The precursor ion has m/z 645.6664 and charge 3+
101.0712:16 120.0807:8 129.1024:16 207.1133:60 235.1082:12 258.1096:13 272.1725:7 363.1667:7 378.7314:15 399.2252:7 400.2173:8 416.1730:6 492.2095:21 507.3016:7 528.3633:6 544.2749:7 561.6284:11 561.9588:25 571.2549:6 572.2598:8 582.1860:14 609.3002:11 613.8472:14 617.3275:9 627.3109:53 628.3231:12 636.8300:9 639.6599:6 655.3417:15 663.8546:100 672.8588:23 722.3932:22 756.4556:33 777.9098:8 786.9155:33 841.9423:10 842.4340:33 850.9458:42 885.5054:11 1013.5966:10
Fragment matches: 101.0712: imm(Q), 120.0807: imm(F), 207.1133: a2, 235.1082: b2, 258.1096: int QE, 272.1725: y2, 363.1667: b3, 378.7314: y6++, 492.2095: b4, 507.3016: y8++, 528.3633: y4, 639.6599: parent-H2O+++, 663.8546: y10-H2O++, 672.8588: y10++, 722.3932: y11++, 756.4556: y6, 777.9098: y12-H2O++, 786.9155: y12++, 841.9423: y13-H2O++, 842.4340: y13-NH3++, 850.9458: y13++, 885.5054: y7, 1013.5966: y8
Proposed peptide: SFQEVW(ox)EKEPMKKPR - very strong, 99%
Mods: oxidation on W6; Formula: C87H135N23O25S; Calculated mass: 1933.9720 Da; Intensity explained: 68%; Backbone bonds with an ion: 9 of 14; Organism: Methanococcus maripaludis

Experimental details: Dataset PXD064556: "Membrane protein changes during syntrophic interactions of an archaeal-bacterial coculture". Organisms in this study: Nitratidesulfovibrio vulgaris str. Hildenborough and Methanococcus maripaludis S2. Proteins were digested with trypsin. The mass spectrometer used was Orbitrap Exploris 480, with HCD as the fragmentation method.